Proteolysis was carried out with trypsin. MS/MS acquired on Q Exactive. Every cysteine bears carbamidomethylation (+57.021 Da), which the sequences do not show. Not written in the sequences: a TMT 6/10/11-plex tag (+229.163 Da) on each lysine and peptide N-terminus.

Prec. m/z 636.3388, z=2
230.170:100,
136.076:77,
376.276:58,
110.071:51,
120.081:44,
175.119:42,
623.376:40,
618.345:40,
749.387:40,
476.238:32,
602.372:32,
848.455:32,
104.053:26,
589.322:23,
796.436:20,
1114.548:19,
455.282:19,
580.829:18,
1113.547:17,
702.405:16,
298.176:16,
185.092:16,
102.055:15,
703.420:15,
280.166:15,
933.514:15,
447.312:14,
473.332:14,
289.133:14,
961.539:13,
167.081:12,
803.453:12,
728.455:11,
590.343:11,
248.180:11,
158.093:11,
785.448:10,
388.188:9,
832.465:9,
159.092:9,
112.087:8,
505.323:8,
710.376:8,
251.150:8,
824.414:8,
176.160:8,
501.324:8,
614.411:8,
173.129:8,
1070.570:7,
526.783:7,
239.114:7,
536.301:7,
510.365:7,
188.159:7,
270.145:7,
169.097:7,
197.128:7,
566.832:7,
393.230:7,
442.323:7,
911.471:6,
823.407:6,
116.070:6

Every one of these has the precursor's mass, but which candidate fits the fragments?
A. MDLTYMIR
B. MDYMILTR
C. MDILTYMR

MDILTYMR (C).

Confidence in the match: secure, 99%
What each peak is:
immonium M 104.053
immonium R-NH3 112.087
immonium Y 136.076
y1-NH3 158.093
y1 175.119
tag ion 230.170
y2-NH3 289.133
b2 476.238
b3 589.322
b4 702.405
b5-H2O 785.448
y6 796.436
b5 803.453
y7 911.471